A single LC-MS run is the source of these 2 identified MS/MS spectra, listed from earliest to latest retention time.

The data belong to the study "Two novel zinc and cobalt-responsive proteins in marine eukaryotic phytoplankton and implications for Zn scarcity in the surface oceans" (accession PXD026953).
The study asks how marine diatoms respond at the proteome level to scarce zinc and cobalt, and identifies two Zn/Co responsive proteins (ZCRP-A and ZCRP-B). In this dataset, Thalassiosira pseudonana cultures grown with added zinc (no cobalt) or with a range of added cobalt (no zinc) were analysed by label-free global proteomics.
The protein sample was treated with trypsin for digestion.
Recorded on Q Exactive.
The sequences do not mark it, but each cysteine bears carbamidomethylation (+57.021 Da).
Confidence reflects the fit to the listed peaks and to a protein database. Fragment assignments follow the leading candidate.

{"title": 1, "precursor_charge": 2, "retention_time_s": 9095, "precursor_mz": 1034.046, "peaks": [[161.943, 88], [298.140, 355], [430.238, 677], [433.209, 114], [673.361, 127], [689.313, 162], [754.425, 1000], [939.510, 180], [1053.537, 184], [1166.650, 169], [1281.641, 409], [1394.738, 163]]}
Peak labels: 298.140 = int(PEA), 430.238 = y4, 673.361 = b6, 689.313 = int(PEAYLD), 754.425 = y7, 939.510 = y9, 1053.537 = y10, 1166.650 = y11, 1281.641 = y12, 1394.738 = y13
Possible identities:
- VLPEAYLDINGQPINPSAR (0.90)

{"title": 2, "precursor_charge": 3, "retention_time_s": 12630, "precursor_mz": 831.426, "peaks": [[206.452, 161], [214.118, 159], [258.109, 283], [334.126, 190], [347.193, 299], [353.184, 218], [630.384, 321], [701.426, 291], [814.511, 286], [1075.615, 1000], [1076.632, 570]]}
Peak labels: 214.118 = int(VGG), 258.109 = b2, 347.193 = y3, 353.184 = b3-H2O, 630.384 = y6, 701.426 = y7, 814.511 = y8, 1075.615 = y11
Possible identities:
- EQLVDTNGAGDAFVGGFLAGLLAEK (0.90)